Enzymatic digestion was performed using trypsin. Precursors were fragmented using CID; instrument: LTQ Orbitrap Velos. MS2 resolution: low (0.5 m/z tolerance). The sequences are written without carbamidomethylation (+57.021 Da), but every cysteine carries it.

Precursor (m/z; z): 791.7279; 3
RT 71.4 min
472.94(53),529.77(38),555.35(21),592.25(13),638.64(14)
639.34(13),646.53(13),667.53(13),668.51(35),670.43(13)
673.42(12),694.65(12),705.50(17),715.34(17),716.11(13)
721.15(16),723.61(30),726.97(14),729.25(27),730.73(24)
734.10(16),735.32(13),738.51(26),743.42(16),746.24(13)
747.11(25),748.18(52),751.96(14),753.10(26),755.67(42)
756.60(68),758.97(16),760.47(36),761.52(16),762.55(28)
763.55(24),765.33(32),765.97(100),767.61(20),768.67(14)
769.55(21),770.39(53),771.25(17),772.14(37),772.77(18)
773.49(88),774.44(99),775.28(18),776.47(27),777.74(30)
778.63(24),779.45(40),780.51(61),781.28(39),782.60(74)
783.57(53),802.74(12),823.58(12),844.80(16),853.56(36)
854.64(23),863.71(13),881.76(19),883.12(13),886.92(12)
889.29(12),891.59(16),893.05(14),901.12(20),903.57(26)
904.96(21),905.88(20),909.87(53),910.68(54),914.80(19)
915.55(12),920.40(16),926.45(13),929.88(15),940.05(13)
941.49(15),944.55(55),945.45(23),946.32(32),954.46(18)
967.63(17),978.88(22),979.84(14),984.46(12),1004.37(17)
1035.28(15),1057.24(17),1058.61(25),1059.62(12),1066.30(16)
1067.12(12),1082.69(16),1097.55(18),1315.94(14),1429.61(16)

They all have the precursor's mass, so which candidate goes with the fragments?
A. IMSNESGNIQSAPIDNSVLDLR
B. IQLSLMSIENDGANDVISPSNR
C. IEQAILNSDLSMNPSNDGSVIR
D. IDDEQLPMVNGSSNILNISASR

The answer is C.

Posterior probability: 99%
Fragment annotation:
- y9^2+, 472.94
- b5, 555.35
- y6, 646.53
- b6, 668.51
- b13^2+, 715.34
- y14^2+, 753.10
- y7, 760.47
- y7 13C, 761.52
- b7, 782.60
- y16^2+, 853.56
- y17^2+, 909.87
- y9, 944.55
- y9 13C, 945.45
- b9, 984.46
- y10, 1058.61
- y10 13C, 1059.62
- y20^2+, 1066.30
- b10, 1097.55